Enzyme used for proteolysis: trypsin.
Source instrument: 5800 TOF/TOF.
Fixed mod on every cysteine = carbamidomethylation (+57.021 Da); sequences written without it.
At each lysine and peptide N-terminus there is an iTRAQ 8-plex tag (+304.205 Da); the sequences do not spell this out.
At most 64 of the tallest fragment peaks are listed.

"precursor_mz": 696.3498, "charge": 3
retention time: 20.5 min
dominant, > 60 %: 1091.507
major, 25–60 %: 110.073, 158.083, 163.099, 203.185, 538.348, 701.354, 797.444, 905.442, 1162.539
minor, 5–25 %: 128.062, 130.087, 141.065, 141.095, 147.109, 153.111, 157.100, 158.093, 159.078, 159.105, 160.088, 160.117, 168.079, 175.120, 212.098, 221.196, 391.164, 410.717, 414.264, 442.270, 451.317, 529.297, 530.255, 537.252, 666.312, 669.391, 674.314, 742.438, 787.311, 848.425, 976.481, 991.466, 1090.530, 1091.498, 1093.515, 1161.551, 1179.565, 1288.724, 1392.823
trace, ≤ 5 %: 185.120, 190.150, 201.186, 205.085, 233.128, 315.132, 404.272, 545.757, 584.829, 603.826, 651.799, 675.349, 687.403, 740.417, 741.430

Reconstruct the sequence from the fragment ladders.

The 3+ precursor ion, m/z 696.3498, has neutral mass 2086.028 Da.

The y ladder begins at 19.018 (water plus a proton) and is read from the C-terminus:
y1 451.317: +432.299 = K(+304.21)
y2 538.348: +87.031 = S
y3 669.391: +131.043 = M
y4 740.417: +71.026 = A
y5 797.444: +57.027 = G
Mass difference, last y ion to MH+: 1289.59 = an unread stretch

b-ion series, N-terminus onward, starting at 1.007 (a proton):
b1 442.270: +441.263 = H with the terminal +304.21
b2 529.297: +87.027 = S
b4 701.354: +172.057 = maybe D + G; order not shown
b5 848.425: +147.071 = F
b6 905.442: +57.017 = G
b7 976.481: +71.039 = A
b8 1091.507: +115.026 = D
b9 1162.539: +71.032 = A

Between the cleavages of b 1162.539 and y 797.444, by the precursor mass: 128.06 = Q

Sequence with mass gaps: HS(172.057 Da)FGADAQGAMSK.

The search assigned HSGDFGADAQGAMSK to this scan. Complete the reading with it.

172.057: GD, 172.048 by calculation
Peptide mass: 2086.036 Da (calculated).

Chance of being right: 0.99
Fragment matches: 110.073 immonium H | 315.132 internal DAQ | 442.270 b1 | 451.317 y1 | 529.297 b2 | 537.252 b8-H2O++ | 538.348 y2 | 669.391 y3 | 674.314 b11++ | 701.354 b4 | 740.417 y4 | 797.444 y5 | 848.425 b5 | 905.442 b6 | 976.481 b7 | 1091.507 b8 | 1162.539 b9